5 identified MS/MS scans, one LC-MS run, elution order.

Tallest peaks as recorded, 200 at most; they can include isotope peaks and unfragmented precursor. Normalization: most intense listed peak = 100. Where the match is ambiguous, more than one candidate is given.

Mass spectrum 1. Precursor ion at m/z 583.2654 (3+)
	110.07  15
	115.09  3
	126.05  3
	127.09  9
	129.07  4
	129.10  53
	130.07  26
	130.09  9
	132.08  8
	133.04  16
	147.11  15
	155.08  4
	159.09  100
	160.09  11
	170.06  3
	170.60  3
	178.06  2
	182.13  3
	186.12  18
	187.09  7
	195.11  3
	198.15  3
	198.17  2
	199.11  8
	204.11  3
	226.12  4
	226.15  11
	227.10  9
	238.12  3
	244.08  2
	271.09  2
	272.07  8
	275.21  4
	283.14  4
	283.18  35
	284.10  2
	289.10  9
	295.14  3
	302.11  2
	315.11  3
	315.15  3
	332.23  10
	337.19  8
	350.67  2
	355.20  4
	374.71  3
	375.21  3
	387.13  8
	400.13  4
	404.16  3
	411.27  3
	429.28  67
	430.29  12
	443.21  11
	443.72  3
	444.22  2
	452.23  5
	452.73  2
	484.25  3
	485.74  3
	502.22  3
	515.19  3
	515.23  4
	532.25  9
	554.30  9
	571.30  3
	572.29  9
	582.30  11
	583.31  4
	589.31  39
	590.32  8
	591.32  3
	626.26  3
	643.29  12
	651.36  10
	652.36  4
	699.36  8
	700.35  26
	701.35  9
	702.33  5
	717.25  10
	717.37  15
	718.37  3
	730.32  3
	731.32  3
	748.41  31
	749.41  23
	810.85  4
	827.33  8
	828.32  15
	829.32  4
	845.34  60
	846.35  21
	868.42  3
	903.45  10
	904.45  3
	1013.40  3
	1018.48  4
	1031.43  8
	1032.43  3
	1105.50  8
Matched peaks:
- int PG-28, 127.09
- y1-18, 129.10
- y1-17, 130.09
- immonium C(cam), 133.04
- y1, 147.11
- int PG, 155.08
- immonium W, 159.09
- immonium W iso1, 160.09
- int GK, 186.12
- int PE-28, 199.11
- b2, 226.15
- int PE, 227.10
- y2, 275.21
- int PGK, 283.18
- int C[Carbamidomethyl]Q, 289.10
- int DW, 302.11
- int C[Carbamidomethyl]PG, 315.11
- int WQ, 315.15
- y3, 332.23
- b3-18, 337.19
- y6-17^2+, 350.67
- b3, 355.20
- int PEC[Carbamidomethyl], 387.13
- y4-18, 411.27
- y4, 429.28
- y4 iso1, 430.29
- int C[Carbamidomethyl]PGK, 443.21
- y7-17^2+, 443.72
- y7-17^2+ iso1, 444.22
- y7^2+, 452.23
- y7^2+ iso1, 452.73
- int PEC[Carbamidomethyl]Q, 515.19
- b4, 515.23
- y5-17, 572.29
- y5, 589.31
- y5 iso1, 590.32
- y5 iso2, 591.32
- b5-17, 626.26
- b5, 643.29
- y6-17, 700.35
- y6-17 iso1, 701.35
- int PEC[Carbamidomethyl]QSD, 717.25
- y6, 717.37
- y6 iso1, 718.37
- b6, 730.32
- b6 iso1, 731.32
- b7-18, 827.33
- b7-17, 828.32
- b7-17 iso1, 829.32
- b7, 845.34
- b7 iso1, 846.35
- y7, 903.45
- y7 iso1, 904.45
- b8-18, 1013.40
- y8, 1018.48
- b8, 1031.43
- b8 iso1, 1032.43
- y9, 1105.50
Interpretation: KPEC[Carbamidomethyl]QSDWQC[Carbamidomethyl]PGKK (99%)
Backbone bonds with an ion: 12 of 13 | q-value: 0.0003 | Order not shown by the fragments: K1-P2

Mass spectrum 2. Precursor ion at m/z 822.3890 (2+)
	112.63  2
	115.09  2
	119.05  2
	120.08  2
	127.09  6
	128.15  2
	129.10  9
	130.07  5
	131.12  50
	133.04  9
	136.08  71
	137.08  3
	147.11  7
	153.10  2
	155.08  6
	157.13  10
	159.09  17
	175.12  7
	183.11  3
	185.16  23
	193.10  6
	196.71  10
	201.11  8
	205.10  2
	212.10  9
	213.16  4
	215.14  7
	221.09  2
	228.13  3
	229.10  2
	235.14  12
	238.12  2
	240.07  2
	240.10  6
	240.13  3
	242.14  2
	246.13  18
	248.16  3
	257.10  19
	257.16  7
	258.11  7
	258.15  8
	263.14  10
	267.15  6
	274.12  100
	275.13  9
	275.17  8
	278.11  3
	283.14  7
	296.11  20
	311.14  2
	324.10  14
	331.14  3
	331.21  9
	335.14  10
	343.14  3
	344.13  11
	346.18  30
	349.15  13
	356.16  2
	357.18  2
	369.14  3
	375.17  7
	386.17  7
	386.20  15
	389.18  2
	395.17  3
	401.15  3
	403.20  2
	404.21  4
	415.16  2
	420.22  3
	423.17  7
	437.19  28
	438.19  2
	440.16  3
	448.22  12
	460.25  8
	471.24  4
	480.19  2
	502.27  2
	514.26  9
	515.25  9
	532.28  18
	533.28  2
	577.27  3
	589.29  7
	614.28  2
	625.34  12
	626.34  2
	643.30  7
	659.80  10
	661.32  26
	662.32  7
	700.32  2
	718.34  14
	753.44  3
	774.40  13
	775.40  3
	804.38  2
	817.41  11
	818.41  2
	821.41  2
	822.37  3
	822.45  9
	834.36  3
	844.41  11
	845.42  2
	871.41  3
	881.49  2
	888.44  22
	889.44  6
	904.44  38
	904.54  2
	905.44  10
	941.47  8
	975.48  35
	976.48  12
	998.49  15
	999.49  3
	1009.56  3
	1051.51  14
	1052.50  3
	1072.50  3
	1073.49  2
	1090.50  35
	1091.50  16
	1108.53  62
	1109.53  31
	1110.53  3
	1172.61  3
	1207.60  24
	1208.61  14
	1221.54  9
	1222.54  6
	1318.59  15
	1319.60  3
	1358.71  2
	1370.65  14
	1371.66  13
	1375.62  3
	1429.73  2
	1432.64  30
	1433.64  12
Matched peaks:
- y1-18, 129.10
- immonium C(cam), 133.04
- immonium Y, 136.08
- immonium Y iso1, 137.08
- y1, 147.11
- int GY-28, 193.10
- int GY, 221.09
- int NI, 228.13
- int YV-28, 235.14
- int EQ-18, 240.10
- a2, 246.13
- y2-18, 257.16
- int EQ, 258.11
- y2-17, 258.15
- int YV, 263.14
- b2, 274.12
- b2 iso1, 275.13
- y2, 275.17
- int YN, 278.11
- int C[Carbamidomethyl]Y-28, 296.11
- int C[Carbamidomethyl]Y, 324.10
- int GYN, 335.14
- int NIE, 357.18
- int QEQ, 386.17
- y3-18, 386.20
- y3, 404.21
- int C[Carbamidomethyl]YV, 423.17
- b3, 437.19
- b3 iso1, 438.19
- int GYNI, 448.22
- int C[Carbamidomethyl]YVG, 480.19
- y4-18, 514.26
- y4-17, 515.25
- y4, 532.28
- y4 iso1, 533.28
- y5-18, 643.30
- y5, 661.32
- y5 iso1, 662.32
- y6, 774.40
- y6 iso1, 775.40
- y7-17, 871.41
- y7, 888.44
- y7 iso1, 889.44
- y8, 1051.51
- y9, 1108.53
- y9 iso1, 1109.53
- y9 iso2, 1110.53
- y10, 1207.60
- y10 iso1, 1208.61
- y11, 1370.65
- y11 iso1, 1371.66
Interpretation: LC[Carbamidomethyl]YVGYNIEQEQK (99%)
Backbone bonds with an ion: 11 of 12 | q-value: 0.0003 | Order not shown by the fragments: L1-C2

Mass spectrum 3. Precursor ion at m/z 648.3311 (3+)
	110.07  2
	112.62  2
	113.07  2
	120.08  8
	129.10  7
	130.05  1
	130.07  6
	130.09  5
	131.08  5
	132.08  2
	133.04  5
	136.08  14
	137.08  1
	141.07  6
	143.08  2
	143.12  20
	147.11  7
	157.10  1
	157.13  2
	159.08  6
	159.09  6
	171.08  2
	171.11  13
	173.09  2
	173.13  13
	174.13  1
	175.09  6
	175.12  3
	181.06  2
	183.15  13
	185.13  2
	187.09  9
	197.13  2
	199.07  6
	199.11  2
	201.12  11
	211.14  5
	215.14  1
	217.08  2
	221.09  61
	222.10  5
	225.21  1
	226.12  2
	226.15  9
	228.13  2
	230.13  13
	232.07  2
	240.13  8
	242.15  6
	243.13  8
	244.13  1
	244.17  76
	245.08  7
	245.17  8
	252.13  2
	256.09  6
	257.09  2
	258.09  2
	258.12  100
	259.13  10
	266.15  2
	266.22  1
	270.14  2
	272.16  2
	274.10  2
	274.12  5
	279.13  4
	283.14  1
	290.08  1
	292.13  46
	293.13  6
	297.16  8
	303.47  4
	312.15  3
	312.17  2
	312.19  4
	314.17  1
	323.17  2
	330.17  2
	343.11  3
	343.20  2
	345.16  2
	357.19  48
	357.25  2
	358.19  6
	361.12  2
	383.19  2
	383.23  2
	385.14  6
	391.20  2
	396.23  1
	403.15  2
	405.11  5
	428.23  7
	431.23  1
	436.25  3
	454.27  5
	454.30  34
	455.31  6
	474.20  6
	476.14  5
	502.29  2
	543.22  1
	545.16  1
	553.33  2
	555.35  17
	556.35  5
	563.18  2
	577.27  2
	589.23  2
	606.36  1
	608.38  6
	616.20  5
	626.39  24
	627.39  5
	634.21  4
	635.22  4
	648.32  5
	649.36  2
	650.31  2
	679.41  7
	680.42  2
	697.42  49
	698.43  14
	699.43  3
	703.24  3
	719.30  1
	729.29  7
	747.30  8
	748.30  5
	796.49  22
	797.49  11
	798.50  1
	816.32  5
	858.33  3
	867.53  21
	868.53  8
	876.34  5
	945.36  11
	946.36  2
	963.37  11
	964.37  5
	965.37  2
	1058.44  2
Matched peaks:
- y1-18, 129.10
- y1-17, 130.09
- a2, 131.08
- immonium C(cam), 133.04
- b2-18, 141.07
- y1, 147.11
- b2, 159.08
- int AAT-18, 226.12
- y2-18, 226.15
- int AVA, 242.15
- int AAT, 244.13
- y2, 244.17
- y2 iso1, 245.17
- int ATP-18, 252.13
- b3-18, 256.09
- int ATP, 270.14
- int SIA, 272.16
- b3, 274.10
- int IES-18, 312.15
- int TPI, 312.19
- int AIE, 314.17
- int IES, 330.17
- int EC[Carbamidomethyl]A-18, 343.11
- int VAAT, 343.20
- int C[Carbamidomethyl]AI, 345.16
- y3, 357.25
- int EC[Carbamidomethyl]A, 361.12
- int ATPI, 383.23
- b4-18, 385.14
- b4, 403.15
- int DEC[Carbamidomethyl], 405.11
- y4, 454.30
- y4 iso1, 455.31
- int EC[Carbamidomethyl]AI, 474.20
- int DEC[Carbamidomethyl]A, 476.14
- b5-18, 545.16
- y5, 555.35
- y5 iso1, 556.35
- b5, 563.18
- y6-18, 608.38
- b6-18, 616.20
- y6, 626.39
- y6 iso1, 627.39
- b6, 634.21
- y7-18, 679.41
- y7-18 iso1, 680.42
- y7, 697.42
- y7 iso1, 698.43
- y7 iso2, 699.43
- b7-18, 729.29
- b7, 747.30
- b7 iso1, 748.30
- y8, 796.49
- y8 iso1, 797.49
- y8 iso2, 798.50
- b8-18, 858.33
- y9, 867.53
- y9 iso1, 868.53
- b8, 876.34
- b9-18, 945.36
- b9-18 iso1, 946.36
- b9, 963.37
- b9 iso1, 964.37
- b9 iso2, 965.37
- b10-18, 1058.44
Interpretation: GTDEC[Carbamidomethyl]AIESIAVAATPIPK (99%)
Backbone bonds with an ion: 17 of 18 | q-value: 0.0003 | Order not shown by the fragments: G1-T2

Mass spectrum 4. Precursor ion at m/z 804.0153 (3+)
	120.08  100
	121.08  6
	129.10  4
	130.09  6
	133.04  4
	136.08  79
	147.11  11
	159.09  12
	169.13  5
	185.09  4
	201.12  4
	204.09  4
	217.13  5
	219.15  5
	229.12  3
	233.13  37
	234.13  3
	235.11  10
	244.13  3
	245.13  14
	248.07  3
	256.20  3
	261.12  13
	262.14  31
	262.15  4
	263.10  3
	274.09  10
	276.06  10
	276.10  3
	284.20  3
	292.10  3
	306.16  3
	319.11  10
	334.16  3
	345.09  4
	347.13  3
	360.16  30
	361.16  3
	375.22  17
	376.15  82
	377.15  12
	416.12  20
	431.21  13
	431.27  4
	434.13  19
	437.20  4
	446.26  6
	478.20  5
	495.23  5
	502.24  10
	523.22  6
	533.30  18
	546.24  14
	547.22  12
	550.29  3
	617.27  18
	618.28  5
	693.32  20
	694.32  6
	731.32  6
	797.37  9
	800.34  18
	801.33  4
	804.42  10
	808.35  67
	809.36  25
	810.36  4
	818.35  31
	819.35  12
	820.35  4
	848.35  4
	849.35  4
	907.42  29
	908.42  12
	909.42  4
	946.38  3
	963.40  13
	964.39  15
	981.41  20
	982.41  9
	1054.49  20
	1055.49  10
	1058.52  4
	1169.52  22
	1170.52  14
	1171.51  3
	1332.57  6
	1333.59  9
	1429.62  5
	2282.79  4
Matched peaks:
- immonium F, 120.08
- immonium F iso1, 121.08
- y1-18, 129.10
- y1-17, 130.09
- immonium C(cam), 133.04
- immonium Y, 136.08
- y1, 147.11
- immonium W, 159.09
- a2, 185.09
- int ID-28, 201.12
- int PF-28, 217.13
- int ID, 229.12
- int YP-28, 233.13
- int YP-28 iso1, 234.13
- int DF-28, 235.11
- y2-18, 244.13
- int PF, 245.13
- int C[Carbamidomethyl]S, 248.07
- int YP, 261.12
- y2, 262.14
- int DF, 263.10
- int DC[Carbamidomethyl], 276.06
- int FW-28, 306.16
- int C[Carbamidomethyl]SA, 319.11
- int FW, 334.16
- b3, 360.16
- b3 iso1, 361.16
- y3, 375.22
- int PYD, 376.15
- int PYD iso1, 377.15
- int PFW, 431.21
- int DC[Carbamidomethyl]SA, 434.13
- y4, 446.26
- int PFWA, 502.24
- int PYDF, 523.22
- y5, 533.30
- b4, 546.24
- b5, 617.27
- b5 iso1, 618.28
- y6, 693.32
- y6 iso1, 694.32
- b6, 731.32
- b7-18, 800.34
- y7, 808.35
- y7 iso1, 809.36
- y7 iso2, 810.36
- b7, 818.35
- b7 iso1, 819.35
- b7 iso2, 820.35
- y8, 907.42
- y8 iso1, 908.42
- y8 iso2, 909.42
- b8-18, 963.40
- b8-17, 964.39
- b8, 981.41
- b8 iso1, 982.41
- y9, 1054.49
- y9 iso1, 1055.49
- y10, 1169.52
- y10 iso1, 1170.52
- y10 iso2, 1171.51
- y11, 1332.57
Interpretation: DPFWANSYPYDFVDC[Carbamidomethyl]SAIDK (99%)
Backbone bonds with an ion: 17 of 19 | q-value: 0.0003 | Order not shown by the fragments: D1-F3

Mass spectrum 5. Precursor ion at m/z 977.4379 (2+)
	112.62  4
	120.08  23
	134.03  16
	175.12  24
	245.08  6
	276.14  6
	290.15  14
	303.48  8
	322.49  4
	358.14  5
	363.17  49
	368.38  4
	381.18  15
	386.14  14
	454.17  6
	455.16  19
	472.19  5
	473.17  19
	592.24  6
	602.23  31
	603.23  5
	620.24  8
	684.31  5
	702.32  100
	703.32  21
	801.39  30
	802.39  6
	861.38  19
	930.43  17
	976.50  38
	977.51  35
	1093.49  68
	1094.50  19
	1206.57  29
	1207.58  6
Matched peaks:
- immonium F, 120.08
- y1, 175.12
- int ED, 245.08
- y2, 290.15
- b4-18, 454.17
- b4-17, 455.16
- b4, 472.19
- b5-17, 602.23
- b5-17 iso1, 603.23
- y5-18, 684.31
- y5, 702.32
- y5 iso1, 703.32
- y6, 801.39
- y6 iso1, 802.39
- b7, 861.38
- y7, 930.43
- y8, 1093.49
- y8 iso1, 1094.50
- y9, 1206.57
- y9 iso1, 1207.58
Interpretation: [Gln->pyro-Glu]-QLC[Carbamidomethyl]SFEIYEVPWEDR (99%)
Backbone bonds with an ion: 8 of 14 | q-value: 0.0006 | Order not shown by the fragments: Q1-S4, F5-E6, P11-E13

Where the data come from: The sample is from Homo sapiens. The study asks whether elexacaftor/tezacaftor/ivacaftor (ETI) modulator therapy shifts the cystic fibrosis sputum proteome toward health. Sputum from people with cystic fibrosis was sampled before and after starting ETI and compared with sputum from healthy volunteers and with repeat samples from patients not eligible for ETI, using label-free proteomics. The sample: material: sputum. The proteins underwent trypsin digestion. The experiment used Q Exactive HF as its mass spectrometer.